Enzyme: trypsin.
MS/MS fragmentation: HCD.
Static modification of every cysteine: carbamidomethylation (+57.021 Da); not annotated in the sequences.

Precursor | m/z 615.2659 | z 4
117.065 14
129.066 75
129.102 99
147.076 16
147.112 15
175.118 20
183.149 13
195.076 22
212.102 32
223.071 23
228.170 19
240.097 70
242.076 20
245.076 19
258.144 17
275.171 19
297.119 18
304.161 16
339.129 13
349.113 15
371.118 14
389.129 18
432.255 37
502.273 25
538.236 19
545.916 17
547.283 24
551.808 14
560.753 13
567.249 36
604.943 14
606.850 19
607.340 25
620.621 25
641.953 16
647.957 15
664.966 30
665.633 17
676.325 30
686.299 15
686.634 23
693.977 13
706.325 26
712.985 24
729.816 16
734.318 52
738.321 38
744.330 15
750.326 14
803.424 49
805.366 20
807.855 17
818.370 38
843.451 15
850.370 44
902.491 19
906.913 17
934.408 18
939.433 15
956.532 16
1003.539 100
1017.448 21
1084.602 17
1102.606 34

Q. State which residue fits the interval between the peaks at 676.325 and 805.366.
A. That is a gap of 129.041, so it matches glutamate (E) (residue mass 129.043).

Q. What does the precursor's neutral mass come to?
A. It comes to 2457.034 Da, via (m/z − 1.00728) × 4.

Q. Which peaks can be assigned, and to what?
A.
mz,ion
175.118,y1 +R
304.161,y2 +E
432.255,y3 +K
547.283,y4 +D
676.325,y5 +E
805.366,y6 +E
934.408,y7 +E
738.321,y11++
538.236,y12+++ +H
850.370,y13++ +S
567.249,y13+++
906.913,y14++ +I
604.943,y14+++
647.957,y15+++ +E
686.299,y16+++ +D
734.318,y18+++ +GS
1017.448,y8-CH4SO
706.325,y11-CH4SO++
729.816,y11-NH3++
818.370,y13-CH4SO++
240.097,b2-H2O
297.119,b3-H2O
389.129,int. GSDE
686.634,y16+++ M+1

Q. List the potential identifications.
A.
1) EQGSDEISHHEKM(+15.99)EEEDKER | very high, 99%
Likely interfering peptide: KVTVGKDDIQK, 2+, precursor 615.86. Ions: y1 147.112, b2 228.170, y2 275.171, y7 803.424, b8 843.451, y8 902.491, b9 956.532, y9 1003.539, b10 1084.602, y10 1102.606